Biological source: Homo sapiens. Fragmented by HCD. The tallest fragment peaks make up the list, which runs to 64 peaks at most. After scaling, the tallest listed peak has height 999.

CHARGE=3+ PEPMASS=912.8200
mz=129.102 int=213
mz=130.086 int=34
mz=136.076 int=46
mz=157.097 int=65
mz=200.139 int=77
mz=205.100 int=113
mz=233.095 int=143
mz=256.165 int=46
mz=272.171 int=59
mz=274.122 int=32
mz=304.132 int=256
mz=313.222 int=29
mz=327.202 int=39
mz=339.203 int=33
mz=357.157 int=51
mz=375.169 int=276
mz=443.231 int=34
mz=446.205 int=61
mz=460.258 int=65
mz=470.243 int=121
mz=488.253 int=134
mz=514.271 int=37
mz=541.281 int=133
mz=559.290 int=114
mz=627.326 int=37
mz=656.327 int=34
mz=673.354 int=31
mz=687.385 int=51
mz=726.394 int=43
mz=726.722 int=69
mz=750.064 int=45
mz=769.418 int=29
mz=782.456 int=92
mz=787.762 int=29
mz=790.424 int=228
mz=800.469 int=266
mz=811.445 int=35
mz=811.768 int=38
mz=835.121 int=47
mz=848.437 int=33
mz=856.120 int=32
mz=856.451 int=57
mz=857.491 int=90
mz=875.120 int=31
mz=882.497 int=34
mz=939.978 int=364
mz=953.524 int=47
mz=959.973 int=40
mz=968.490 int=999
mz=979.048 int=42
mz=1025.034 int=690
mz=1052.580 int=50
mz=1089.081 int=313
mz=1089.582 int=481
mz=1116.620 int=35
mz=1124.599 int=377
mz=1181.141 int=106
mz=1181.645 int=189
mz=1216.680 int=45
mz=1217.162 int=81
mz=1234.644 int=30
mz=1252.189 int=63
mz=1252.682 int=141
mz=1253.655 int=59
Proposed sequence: FVEVGRLGPSDYFGEIALLMNRPR - high
Mods: none
Mass error: +6.0 ppm
Bond coverage: 6 of 23
Source protein: cAMP-dependent protein kinase type I-alpha regulatory subunit (PRKAR1A, P10644)
Fragment matches:
mz=129.102 int=213 (unknown)
mz=130.086 int=34 (unknown)
mz=136.076 int=46 (imm. Y)
mz=157.097 int=65 (unknown)
mz=200.139 int=77 (unknown)
mz=205.100 int=113 (unknown)
mz=233.095 int=143 (unknown)
mz=256.165 int=46 (unknown)
mz=272.171 int=59 (y2)
mz=274.122 int=32 (unknown)
mz=304.132 int=256 (unknown)
mz=313.222 int=29 (unknown)
mz=327.202 int=39 (unknown)
mz=339.203 int=33 (unknown)
mz=357.157 int=51 (unknown)
mz=375.169 int=276 (unknown)
mz=443.231 int=34 (unknown)
mz=446.205 int=61 (unknown)
mz=460.258 int=65 (unknown)
mz=470.243 int=121 (unknown)
mz=488.253 int=134 (unknown)
mz=514.271 int=37 (b5-H2O)
mz=541.281 int=133 (unknown)
mz=559.290 int=114 (unknown)
mz=627.326 int=37 (unknown)
mz=656.327 int=34 (y5-NH3)
mz=673.354 int=31 (y5)
mz=687.385 int=51 (unknown)
mz=726.394 int=43 (unknown)
mz=726.722 int=69 (unknown)
mz=750.064 int=45 (unknown)
mz=769.418 int=29 (y6-NH3)
mz=782.456 int=92 (unknown)
mz=787.762 int=29 (unknown)
mz=790.424 int=228 (y13++)
mz=800.469 int=266 (unknown)
mz=811.445 int=35 (unknown)
mz=811.768 int=38 (unknown)
mz=835.121 int=47 (unknown)
mz=848.437 int=33 (unknown)
mz=856.120 int=32 (unknown)
mz=856.451 int=57 (unknown)
mz=857.491 int=90 (unknown)
mz=875.120 int=31 (unknown)
mz=882.497 int=34 (y7-NH3)
mz=939.978 int=364 (y16++)
mz=953.524 int=47 (y8-NH3)
mz=959.973 int=40 (y17-NH3++)
mz=968.490 int=999 (y17++)
mz=979.048 int=42 (unknown)
mz=1025.034 int=690 (y18++)
mz=1052.580 int=50 (unknown)
mz=1089.081 int=313 (unknown)
mz=1089.582 int=481 (unknown)
mz=1116.620 int=35 (unknown)
mz=1124.599 int=377 (unknown)
mz=1181.141 int=106 (unknown)
mz=1181.645 int=189 (unknown)
mz=1216.680 int=45 (unknown)
mz=1217.162 int=81 (unknown)
mz=1234.644 int=30 (unknown)
mz=1252.189 int=63 (unknown)
mz=1252.682 int=141 (y11-NH3)
mz=1253.655 int=59 (unknown)